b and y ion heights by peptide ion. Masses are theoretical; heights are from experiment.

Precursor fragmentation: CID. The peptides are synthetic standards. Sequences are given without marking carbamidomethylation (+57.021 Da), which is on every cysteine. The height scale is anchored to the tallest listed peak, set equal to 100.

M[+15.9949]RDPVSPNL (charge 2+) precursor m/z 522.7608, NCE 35
246.145 4 y2
304.144 3 b2
343.198 92 y3
400.192 3 b7(2+)
419.171 6 b3
430.230 52 y4
449.243 5 y8(2+)
457.213 29 b8(2+)
615.292 61 b5
626.351 3 y6
702.324 100 b6
741.378 3 y7
913.420 2 b8

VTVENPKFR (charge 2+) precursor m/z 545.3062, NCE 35
175.119 20 y1
201.123 17 b2
274.171 2 y4(2+)
300.192 4 b3
322.187 13 y2
331.193 11 y5(2+)
384.716 4 b7(2+)
395.714 14 y6(2+)
429.234 9 b4
445.248 85 y7(2+)
450.282 22 y3
458.250 9 b8(2+)
495.772 84 y8(2+)
547.335 3 y4
640.330 2 b6
661.378 51 y5
768.425 3 b7
790.421 46 y6
889.489 100 y7
915.493 26 b8
990.537 5 y8

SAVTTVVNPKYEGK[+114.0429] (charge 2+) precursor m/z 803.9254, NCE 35
258.145 2 b3
261.156 5 y1
318.177 11 y2
359.193 4 b4
447.220 3 y3
460.240 5 b5
524.775 6 y8(2+)
559.309 16 b6
574.309 3 y9(2+)
610.283 10 y4
624.833 4 y10(2+)
658.377 11 b7
675.357 17 y11(2+)
724.891 13 y12(2+)
738.378 9 y5
760.409 2 y13(2+)
772.420 10 b8
835.431 85 y6
949.474 80 y7
997.568 2 b10
1048.542 100 y8
1147.611 25 y9
1160.631 8 b11
1248.658 13 y10
1289.674 20 b12
1346.695 8 b13
1349.706 6 y11

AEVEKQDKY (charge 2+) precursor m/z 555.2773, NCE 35
182.081 9 y1
201.087 25 b2
300.155 12 b3
310.176 12 y2
341.182 3 y5(2+)
400.693 16 b7(2+)
425.203 19 y3
429.198 12 b4
455.237 100 y7(2+)
464.740 75 b8(2+)
519.759 19 y8(2+)
681.357 19 y5
685.352 12 b6
800.378 31 b7
810.399 28 y6
909.468 25 y7
928.473 31 b8

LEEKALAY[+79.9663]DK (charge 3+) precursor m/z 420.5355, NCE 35
147.113 5 y1
243.134 28 b2
262.140 5 y2
286.158 2 b5(2+)
288.607 7 y4(2+)
342.700 12 b6(2+)
345.149 7 y5(2+)
372.177 14 b3
378.219 5 b7(2+)
380.667 5 y6(2+)
444.715 5 y7(2+)
500.271 100 b4
505.169 19 y3
509.236 98 y8(2+)
557.247 5 b9(2+)
571.309 7 b5
573.758 56 y9(2+)
576.207 30 y4
684.393 5 b6
689.291 5 y5
760.328 5 y6

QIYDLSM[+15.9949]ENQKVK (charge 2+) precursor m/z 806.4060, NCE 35
374.276 30 y3
502.335 30 y4
520.240 20 b4
546.790 50 y9(2+)
616.378 40 y5
633.324 20 b5
685.835 100 y11(2+)
733.353 20 b12(2+)
742.377 80 y12(2+)
745.420 20 y6
892.456 30 y7
979.488 80 y8
1092.572 60 y9
1207.599 30 y10
1370.662 30 y11
1465.699 20 b12

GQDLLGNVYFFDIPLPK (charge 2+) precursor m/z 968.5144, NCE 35
301.114 3 b3
357.250 1 y3
414.198 5 b4
454.302 50 y4
527.282 11 b5
567.386 23 y5
584.304 2 b6
682.413 21 y6
698.347 3 b7
761.919 1 y13(2+)
797.415 15 b8
818.461 5 y14(2+)
829.482 28 y7
940.004 2 y16(2+)
960.479 6 b9
976.550 22 y8
1107.547 9 b10
1139.614 100 y9
1238.682 25 y10
1254.615 7 b11
1352.725 17 y11
1369.642 11 b12
1409.746 59 y12
1482.726 26 b13
1522.830 14 y13
1579.779 1 b14
1635.915 1 y14
1692.863 11 b15

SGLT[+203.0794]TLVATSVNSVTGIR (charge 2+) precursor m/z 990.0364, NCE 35
345.224 12 y3
446.272 72 y4
466.762 2 y9(2+)
517.285 2 y10(2+)
545.341 10 y5
552.804 3 y11(2+)
632.373 32 y6
658.880 2 y13(2+)
663.320 4 b5
709.404 6 y14(2+)
746.416 68 y7
776.404 6 b6
845.484 49 y8
861.468 4 y15(2+)
875.472 14 b7
918.010 3 y16(2+)
932.516 79 y9
946.509 25 b8
1033.564 68 y10
1047.557 2 b9
1104.601 100 y11
1134.589 6 b10
1203.669 44 y12
1233.657 7 b11
1316.753 9 y13
1347.700 3 b12
1417.801 4 y14
1434.732 5 b13
1533.801 6 b14
1634.848 3 b15
1721.928 2 y15
1804.954 2 b17

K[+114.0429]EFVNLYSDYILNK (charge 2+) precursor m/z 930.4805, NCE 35
261.156 2 y2
372.188 37 b2
374.240 29 y3
426.727 5 y7(2+)
487.324 19 y4
519.256 70 b3
548.277 15 b8(2+)
564.800 4 y9(2+)
605.791 7 b9(2+)
618.325 46 b4
650.387 45 y5
671.356 23 y11(2+)
687.322 14 b10(2+)
732.367 25 b5
765.414 29 y6
800.406 25 b12(2+)
809.412 64 y13(2+)
845.452 82 b6
852.446 58 y7
857.428 28 b13(2+)
1008.515 46 b7
1015.509 85 y8
1095.547 11 b8
1128.594 41 y9
1210.574 33 b9
1242.636 100 y10
1341.705 66 y11
1373.637 13 b10
1486.721 43 b11
1488.773 69 y12
1599.805 24 b12
1617.816 8 y13
1713.848 15 b13

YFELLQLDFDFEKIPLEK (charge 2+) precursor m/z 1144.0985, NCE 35
389.239 3 y3
440.182 10 b3
486.292 92 y4
553.266 13 b4
599.376 14 y5
633.342 2 y10(2+)
666.350 11 b5
727.471 14 y6
747.398 1 y12(2+)
794.408 11 b6
811.427 4 y13(2+)
856.514 7 y7
867.969 6 y14(2+)
907.492 12 b7
924.511 18 y15(2+)
989.033 8 y16(2+)
1003.582 34 y8
1006.524 3 b16(2+)
1022.519 13 b8
1062.567 4 y17(2+)
1118.609 17 y9
1169.588 5 b9
1265.678 51 y10
1284.615 12 b10
1380.705 58 y11
1431.683 5 b11
1493.789 47 y12
1560.726 10 b12
1621.847 25 y13
1688.821 11 b13
1734.931 12 y14
1801.905 100 b14
1848.015 3 y15

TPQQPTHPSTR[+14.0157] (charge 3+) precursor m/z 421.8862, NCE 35
189.135 15 y1
199.108 12 b2
237.637 56 y4(2+)
306.167 15 y5(2+)
327.166 6 b3
377.214 15 y3
395.696 38 b7(2+)
405.217 100 y7(2+)
455.225 12 b4
469.246 12 y8(2+)
474.267 74 y4
487.738 3 b9(2+)
533.275 29 y9(2+)
538.262 3 b10(2+)
581.802 18 y10(2+)
611.326 3 y5
653.325 9 b6
790.384 9 b7
809.426 6 y7

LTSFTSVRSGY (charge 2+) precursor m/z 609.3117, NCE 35
182.081 6 y1
215.139 22 b2
239.103 6 y2
302.171 2 b3
326.135 15 y3
385.196 3 y7(2+)
449.239 9 b4
458.730 3 y8(2+)
482.236 66 y4
490.264 3 b9(2+)
502.246 20 y9(2+)
518.775 17 b10(2+)
550.287 12 b5
552.770 11 y10(2+)
581.304 40 y5
637.319 5 b6
668.336 80 y6
736.388 6 b7
769.384 98 y7
892.489 34 b8
916.452 29 y8
979.521 8 b9
1003.484 100 y9
1036.542 9 b10
1104.532 6 y10